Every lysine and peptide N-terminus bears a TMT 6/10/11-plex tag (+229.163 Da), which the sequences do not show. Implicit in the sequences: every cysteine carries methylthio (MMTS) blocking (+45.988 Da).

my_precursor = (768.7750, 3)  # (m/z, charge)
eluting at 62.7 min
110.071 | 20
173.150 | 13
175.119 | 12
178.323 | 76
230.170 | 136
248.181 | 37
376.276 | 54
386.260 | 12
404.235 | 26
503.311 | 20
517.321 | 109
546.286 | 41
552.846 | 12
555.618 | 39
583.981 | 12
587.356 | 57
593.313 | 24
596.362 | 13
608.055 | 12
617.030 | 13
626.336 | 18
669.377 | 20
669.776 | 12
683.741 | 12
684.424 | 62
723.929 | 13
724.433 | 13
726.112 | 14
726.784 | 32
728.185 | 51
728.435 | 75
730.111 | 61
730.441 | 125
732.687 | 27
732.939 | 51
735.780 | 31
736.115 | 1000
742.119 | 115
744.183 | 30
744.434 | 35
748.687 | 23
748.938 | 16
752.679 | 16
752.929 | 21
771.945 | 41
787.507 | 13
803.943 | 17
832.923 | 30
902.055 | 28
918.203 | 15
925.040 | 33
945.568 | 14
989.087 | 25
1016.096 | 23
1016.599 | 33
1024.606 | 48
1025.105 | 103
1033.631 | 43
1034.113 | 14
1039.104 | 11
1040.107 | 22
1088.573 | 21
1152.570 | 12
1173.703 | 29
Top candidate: SSPFKVS(+79.97)PLSFGRK (prob. 0.90)
Modified residues: phosphorylation on S7 | Share of listed intensity explained: 48% | Backbone bonds with an ion: 5 of 13 | Protein: Caveolae-associated protein 2 (Cavin2, Q63918) | Residues: 287-300 | Organism: Mus musculus | Precursor neutral mass: 2303.303 Da | Residues the ladder does not order: S1-S2, P3-K5, P8-R13
Fragment ions:
230.17: intact tag
376.28: y1
404.24: b2
503.31: b5(2+)
517.32: y7(2+)
552.85: b6(2+)
587.36: b7-H3PO4(2+)
736.12: precursor-H3PO4(3+)
902.06: y12-H3PO4(2+)
945.57: y13-H3PO4(2+)
1033.63: y7
1173.70: b7-H3PO4

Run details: Species sampled: Mus musculus. Conditions of this sample: strain: C57BL/6J; material: quadriceps muscle; extract: TiO2 phosphopeptide enrichment (acetyl-lysine flow-through); sex: male; mixed groups: young, aged, aged + Corylin, pooled reference. Digestion protease: trypsin. Acquired on Orbitrap Fusion Lumos.